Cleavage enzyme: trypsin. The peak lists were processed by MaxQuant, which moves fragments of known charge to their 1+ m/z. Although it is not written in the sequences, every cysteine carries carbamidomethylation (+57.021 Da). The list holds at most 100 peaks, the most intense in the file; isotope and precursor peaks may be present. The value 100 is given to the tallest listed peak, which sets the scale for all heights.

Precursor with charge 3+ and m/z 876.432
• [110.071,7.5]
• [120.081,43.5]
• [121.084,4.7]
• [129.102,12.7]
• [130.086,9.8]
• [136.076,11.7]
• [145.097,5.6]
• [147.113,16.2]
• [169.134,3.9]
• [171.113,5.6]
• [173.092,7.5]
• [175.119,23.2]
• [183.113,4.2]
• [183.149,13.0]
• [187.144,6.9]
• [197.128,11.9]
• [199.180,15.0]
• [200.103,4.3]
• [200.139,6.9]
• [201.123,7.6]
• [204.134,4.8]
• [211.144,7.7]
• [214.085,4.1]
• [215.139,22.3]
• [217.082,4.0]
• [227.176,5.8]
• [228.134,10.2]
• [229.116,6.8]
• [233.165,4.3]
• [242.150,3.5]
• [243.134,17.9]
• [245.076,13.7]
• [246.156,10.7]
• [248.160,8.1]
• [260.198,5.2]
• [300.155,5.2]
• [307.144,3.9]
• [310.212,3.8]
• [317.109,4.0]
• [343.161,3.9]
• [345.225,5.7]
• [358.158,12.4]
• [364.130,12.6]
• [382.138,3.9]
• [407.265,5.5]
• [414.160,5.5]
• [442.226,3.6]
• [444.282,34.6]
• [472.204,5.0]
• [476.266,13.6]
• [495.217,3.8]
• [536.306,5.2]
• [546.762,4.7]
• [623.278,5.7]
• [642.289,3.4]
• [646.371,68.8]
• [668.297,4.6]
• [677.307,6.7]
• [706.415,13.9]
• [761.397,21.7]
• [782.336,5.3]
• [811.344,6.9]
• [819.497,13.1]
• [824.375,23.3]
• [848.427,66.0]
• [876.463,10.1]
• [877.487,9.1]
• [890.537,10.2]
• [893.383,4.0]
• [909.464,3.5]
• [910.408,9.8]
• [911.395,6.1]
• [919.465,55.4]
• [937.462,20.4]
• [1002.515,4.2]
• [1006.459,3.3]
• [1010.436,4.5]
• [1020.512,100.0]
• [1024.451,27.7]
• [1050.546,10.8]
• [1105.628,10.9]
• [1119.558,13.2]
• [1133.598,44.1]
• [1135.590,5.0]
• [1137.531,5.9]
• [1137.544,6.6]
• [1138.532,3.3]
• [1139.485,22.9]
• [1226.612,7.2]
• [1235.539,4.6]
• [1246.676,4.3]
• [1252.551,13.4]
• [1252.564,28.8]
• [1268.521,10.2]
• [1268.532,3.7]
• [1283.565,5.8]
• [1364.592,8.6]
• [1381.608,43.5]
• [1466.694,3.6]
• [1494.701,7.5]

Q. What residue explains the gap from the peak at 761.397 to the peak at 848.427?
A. For a gap of 87.030, the match is serine (S), with residue mass 87.032.

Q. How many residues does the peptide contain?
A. A total of 24 residues.

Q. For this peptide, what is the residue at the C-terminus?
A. Arginine (R).

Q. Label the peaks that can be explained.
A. 175.119 y1 +R, 246.156 y2 +A, 345.225 y3 +V, 476.266 y4 +M, 646.371 y6 +GI, 761.397 y7 +D, 848.427 y8 +S, 919.465 y9 +A, 1020.512 y10 +T, 1133.598 y11 +I, 1246.676 y12 +I, 243.134 b2 +IE, 358.158 b3 +N[Deamidated], 495.217 b4 +H, 623.278 b5 +Q, 811.344 b7 +GM, 910.408 b8 +V, 1024.451 b9 +N, 1137.531 b10 +L, 1252.564 b11 +D, 1381.608 b12 +E, 1494.701 b13 +I, 893.383 b8-NH3, 1235.539 b11-NH3, 1364.592 b12-NH3, 215.139 a2, 1466.694 a13, 145.097 TA-CO internal, 171.113 GI internal, 173.092 TA internal, 199.180 II-CO internal, 200.139 NL-CO internal, 201.123 LD-CO internal, 217.082 EN[Deamidated]-CO internal, 227.176 II internal, 228.134 NL internal, 229.116 LD internal, 245.076 EN[Deamidated] internal, 343.161 NLD internal, 382.138 EN[Deamidated]H internal, 442.226 VNLD internal, 472.204 NLDE internal, 110.071 imm H, 1138.532 b10 isotope

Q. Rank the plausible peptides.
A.
1) IEN[Deamidated]HQGMVNLDEIITASDGIMVAR [firm, 98%]